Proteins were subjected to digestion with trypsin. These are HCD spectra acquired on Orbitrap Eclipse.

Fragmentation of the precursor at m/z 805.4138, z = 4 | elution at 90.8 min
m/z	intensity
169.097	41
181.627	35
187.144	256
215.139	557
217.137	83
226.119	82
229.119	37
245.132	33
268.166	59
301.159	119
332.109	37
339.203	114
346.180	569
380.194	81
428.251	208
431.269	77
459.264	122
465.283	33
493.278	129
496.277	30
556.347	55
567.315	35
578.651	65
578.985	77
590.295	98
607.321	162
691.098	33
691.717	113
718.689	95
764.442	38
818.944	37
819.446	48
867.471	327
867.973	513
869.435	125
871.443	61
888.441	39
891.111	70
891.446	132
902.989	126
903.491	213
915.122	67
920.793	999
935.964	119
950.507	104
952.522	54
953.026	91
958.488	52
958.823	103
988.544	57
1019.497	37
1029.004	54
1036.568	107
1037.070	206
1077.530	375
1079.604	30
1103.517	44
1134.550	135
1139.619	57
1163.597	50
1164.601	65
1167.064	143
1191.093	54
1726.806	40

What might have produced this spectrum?
TLMIPGPQLNPWEEYEEIKGEAHKPQLA, 0.99

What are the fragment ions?
y24+++: 920.793
b3: 346.180
b2: 215.139
y18++: 1077.530
a2: 187.144
y4: 428.251
internal PGPQLN: 607.321
y19++: 1134.550
internal PGPQL: 493.278
y22+++: 869.435
b4: 459.264
y16++: 935.964
internal PQL: 339.203
y9: 950.507
y25+++ isotope: 958.823
y18+++: 718.689
internal LM-CO: 217.137
internal PQ: 226.119
internal PGPQ: 380.194
a4: 431.269
y15++: 871.443
internal IPG: 268.166
y5: 556.347
y20++: 1191.093
y17++: 1029.004
y25+++: 958.488
b23+++: 888.441
y7: 764.442
internal LM: 245.132